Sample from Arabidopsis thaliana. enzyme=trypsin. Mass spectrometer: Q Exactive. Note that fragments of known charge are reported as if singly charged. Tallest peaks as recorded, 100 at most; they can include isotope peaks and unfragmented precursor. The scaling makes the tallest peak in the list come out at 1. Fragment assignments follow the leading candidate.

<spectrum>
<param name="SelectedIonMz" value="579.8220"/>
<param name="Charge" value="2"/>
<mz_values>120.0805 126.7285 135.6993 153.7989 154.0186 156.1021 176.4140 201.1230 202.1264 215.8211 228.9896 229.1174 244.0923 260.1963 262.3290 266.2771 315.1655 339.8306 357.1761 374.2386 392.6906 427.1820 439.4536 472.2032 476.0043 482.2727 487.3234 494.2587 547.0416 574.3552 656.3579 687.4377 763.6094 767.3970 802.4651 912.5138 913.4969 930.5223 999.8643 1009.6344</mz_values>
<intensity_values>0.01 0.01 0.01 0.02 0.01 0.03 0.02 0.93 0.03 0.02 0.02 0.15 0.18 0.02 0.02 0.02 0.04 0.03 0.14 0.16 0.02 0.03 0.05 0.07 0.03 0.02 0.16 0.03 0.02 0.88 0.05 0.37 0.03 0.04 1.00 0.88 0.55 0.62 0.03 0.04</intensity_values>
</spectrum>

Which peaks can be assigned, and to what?
260.1963: y2
374.2386: y3
487.3234: y4
574.3552: y5
687.4377: y6
802.4651: y7
930.5223: y8
229.1174: b2
357.1761: b3
472.2032: b4
912.5138: y8-18
913.4969: y8-17
767.3970: b7-18
201.1230: a2
244.0923: internal-QD
315.1655: internal-SLN
202.1264: a2 M+1

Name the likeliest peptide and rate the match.
DIQDISLNLK
Match confidence: very high